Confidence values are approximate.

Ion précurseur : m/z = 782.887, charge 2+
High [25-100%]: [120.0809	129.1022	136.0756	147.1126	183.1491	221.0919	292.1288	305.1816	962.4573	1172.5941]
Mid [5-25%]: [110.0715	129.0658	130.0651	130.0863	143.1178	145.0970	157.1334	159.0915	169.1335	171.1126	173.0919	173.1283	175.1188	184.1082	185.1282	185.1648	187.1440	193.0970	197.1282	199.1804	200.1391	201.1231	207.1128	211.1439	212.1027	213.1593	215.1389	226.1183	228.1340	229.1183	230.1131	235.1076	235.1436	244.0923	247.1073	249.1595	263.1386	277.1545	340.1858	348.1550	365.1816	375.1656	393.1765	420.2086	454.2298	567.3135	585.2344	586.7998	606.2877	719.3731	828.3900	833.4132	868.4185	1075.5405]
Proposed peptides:
- YGATPLENLWDGTK | 99%
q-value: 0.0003; Measured neutral mass: 1563.759 Da; Stretches of unproven order: Y1-G2, G12-T13
Assignments: 129.0658 GA internal | 129.1022 y1-H2O | 130.0863 y1-NH3 | 136.0756 Y immonium | 145.0970 AT-CO internal | 147.1126 y1 | 159.0915 W immonium | 173.0919 AT internal | 183.1491 PL-CO internal | 193.0970 a2 | 200.1391 NL-CO internal | 211.1439 PL internal | 212.1027 GAT-H2O internal | 221.0919 b2 | 228.1340 NL internal | 230.1131 GAT internal | 244.0923 EN internal | 292.1288 b3 | 305.1816 y3 | 340.1858 PLE internal | 365.1816 a4 | 375.1656 b4-H2O | 393.1765 b4 | 420.2086 y4 | 454.2298 PLEN internal | 567.3135 PLENL internal | 586.7998 y10++ | 606.2877 y5 | 719.3731 y6 | 828.3900 b8-H2O | 833.4132 y7 | 962.4573 y8 | 1075.5405 y9 | 1172.5941 y10

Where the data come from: The enzyme used for digestion was trypsin. Instrument used: Q Exactive. Fragmentation used: HCD.